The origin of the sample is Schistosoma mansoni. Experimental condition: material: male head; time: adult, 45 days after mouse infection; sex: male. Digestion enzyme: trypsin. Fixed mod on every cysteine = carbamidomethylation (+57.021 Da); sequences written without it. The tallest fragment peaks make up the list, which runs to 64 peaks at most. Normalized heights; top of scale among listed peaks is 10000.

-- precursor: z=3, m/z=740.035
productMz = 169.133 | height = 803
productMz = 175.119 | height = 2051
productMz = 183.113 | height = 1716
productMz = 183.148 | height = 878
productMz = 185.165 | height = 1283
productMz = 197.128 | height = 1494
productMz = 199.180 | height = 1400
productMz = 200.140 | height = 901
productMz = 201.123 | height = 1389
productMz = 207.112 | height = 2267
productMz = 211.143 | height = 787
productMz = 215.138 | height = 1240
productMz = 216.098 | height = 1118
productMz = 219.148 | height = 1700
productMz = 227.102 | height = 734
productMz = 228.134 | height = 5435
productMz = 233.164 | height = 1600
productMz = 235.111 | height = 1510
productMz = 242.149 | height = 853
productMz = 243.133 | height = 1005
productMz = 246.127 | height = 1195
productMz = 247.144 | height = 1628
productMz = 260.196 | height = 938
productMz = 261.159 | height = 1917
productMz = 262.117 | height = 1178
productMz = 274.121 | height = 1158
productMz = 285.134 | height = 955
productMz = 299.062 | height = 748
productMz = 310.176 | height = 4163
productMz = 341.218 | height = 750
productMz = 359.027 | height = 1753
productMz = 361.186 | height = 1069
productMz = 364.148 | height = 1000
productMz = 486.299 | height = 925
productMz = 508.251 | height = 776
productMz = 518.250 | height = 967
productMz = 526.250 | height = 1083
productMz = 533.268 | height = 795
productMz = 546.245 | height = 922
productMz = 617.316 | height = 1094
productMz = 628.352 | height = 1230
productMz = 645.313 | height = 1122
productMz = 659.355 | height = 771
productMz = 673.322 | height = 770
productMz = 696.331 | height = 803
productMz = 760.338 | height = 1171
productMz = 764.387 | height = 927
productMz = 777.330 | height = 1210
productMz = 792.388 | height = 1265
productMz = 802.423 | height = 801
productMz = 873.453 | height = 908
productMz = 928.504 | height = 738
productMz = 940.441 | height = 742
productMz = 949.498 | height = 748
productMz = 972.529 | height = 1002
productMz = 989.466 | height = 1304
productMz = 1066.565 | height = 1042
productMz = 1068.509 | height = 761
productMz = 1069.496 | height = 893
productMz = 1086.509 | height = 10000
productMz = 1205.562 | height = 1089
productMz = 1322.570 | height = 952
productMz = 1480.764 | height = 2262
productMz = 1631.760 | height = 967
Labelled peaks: 310.176 -> y2, 526.250 -> y4, 673.322 -> y5, 760.338 -> y6, 989.466 -> y8, 1086.509 -> y9, 1631.760 -> y13, 228.134 -> b3, 341.218 -> b4, 1068.509 -> y9-H2O, 1069.496 -> y9-NH3, 1205.562 -> y10-H2O, 764.387 -> b14-H2O^2, 200.140 -> a3, 361.186 -> int VFN, 364.148 -> int FTD, 508.251 -> int FVFN, 546.245 -> int FNFH
Candidate: AGVLFVFNFHPTQSFTDYK
Match probability: 99%
Mods: none
Theoretical neutral mass: 2217.0895 Da
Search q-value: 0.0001
Observed mass: 2217.083 Da